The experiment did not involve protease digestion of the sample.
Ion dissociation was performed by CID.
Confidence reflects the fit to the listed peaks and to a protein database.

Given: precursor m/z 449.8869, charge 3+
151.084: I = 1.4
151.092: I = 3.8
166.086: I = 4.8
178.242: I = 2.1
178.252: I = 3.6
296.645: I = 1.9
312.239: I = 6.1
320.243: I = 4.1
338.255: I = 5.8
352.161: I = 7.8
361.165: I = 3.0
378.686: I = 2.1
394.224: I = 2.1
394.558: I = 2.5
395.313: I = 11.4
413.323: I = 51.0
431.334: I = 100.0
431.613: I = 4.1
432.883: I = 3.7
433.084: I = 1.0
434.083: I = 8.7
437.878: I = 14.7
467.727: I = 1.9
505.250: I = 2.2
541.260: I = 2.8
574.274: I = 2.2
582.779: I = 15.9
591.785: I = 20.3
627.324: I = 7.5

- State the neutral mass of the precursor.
  Subtract 1.00728 from the m/z and multiply the result by 3: 1346.639 Da.

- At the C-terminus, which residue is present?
  Phenylalanine (F)

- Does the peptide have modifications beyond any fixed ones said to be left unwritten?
  Modifications to report: none.

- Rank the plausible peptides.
  * RQYGSEGRFTF (confidence 0.99)

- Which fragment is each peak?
  591.785 b10²⁺
582.779 b10-H2O²⁺
352.161 b6-H2O²⁺
627.324 y5
166.086 y1
361.165 b6²⁺
541.260 b9²⁺
505.250 b4
574.274 b5-H2O
378.686 y6²⁺
296.645 b5²⁺
467.727 b8²⁺

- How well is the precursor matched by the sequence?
  The computed m/z is 449.8862; the error is therefore +1.6 ppm.

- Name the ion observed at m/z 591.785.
  m/z 591.785, ion b10²⁺, the first 10 residues (RQYGSEGRFT), charge 2+.

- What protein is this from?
  Transmembrane emp24 domain-containing protein 4 (TMED4, Q7Z7H5), residues 92 to 102 (shared; other genes: 1).

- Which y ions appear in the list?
  y1, y5 and y6.